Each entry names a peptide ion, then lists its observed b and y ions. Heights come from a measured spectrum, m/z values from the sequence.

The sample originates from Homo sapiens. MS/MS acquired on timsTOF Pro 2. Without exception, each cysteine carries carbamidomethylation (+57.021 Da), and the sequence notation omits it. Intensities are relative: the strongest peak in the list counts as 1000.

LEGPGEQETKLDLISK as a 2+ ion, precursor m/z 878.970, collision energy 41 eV
347.229,689 y3
460.313,905 y4
575.340,852 y5
583.272,1000 b6
688.424,270 y6
711.331,176 b7
1046.609,338 y9
1174.668,324 y10
1297.627,135 b12
1410.711,689 b13
1514.806,135 y14
1523.795,622 b14

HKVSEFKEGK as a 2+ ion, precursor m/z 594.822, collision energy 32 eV
333.177,306 y3
452.262,216 b4
461.272,541 y4
581.304,432 b5
728.373,631 b6
737.383,496 y6
824.415,478 y7
856.468,99 b7
923.483,1000 y8
985.510,90 b8
1042.532,279 b9
1051.578,369 y9

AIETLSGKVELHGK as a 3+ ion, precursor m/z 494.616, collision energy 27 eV
314.171,236 b3
341.193,318 y3
415.219,62 b4
454.277,344 y4
477.772,359 y9(2+)
534.314,256 y10(2+)
583.320,349 y5
584.838,1000 y11(2+)
649.359,354 y12(2+)
682.388,169 y6
705.901,128 y13(2+)
810.483,138 y7
867.505,169 y8
954.537,354 y9
1067.621,297 y10